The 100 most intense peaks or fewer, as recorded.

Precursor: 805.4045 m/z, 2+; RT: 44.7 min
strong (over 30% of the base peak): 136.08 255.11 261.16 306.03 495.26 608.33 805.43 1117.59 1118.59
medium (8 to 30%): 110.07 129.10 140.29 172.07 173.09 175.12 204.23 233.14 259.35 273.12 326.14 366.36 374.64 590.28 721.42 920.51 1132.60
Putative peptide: GNTAAQM(ox)AQILSFNK
Assignment confidence: 0.99
Other candidates: none
Mods: oxidation on M7
Calculated mass: 1608.7930 Da
Mass error: +0.9 ppm
Explained intensity: 45%
From protein: Serpin B6 (SERPINB6, P35237)
Residues: 47-61
Observed mass: 1608.794 Da
Matched peaks: 495.26 (y4) | 255.11 (b3-H2O) | 261.16 (y2) | 608.33 (y5) | 129.10 (y1-H2O) | 172.07 (b2) | 920.51 (y8) | 273.12 (b3) | 326.14 (b4-H2O) | 721.42 (y6) | 173.09 (internal-TA)

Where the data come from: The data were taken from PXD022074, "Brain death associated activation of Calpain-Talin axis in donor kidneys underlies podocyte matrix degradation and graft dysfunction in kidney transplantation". The sample derives from Homo sapiens. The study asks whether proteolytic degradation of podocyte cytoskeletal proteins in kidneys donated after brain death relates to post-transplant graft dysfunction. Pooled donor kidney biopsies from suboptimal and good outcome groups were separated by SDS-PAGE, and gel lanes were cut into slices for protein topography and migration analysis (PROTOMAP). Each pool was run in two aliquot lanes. Recorded for this sample: run type: fraction series; material: kidney cortex biopsy, pooled; fraction: gel slice 16. Digestion: trypsin. The peptides were measured on Q Exactive HF.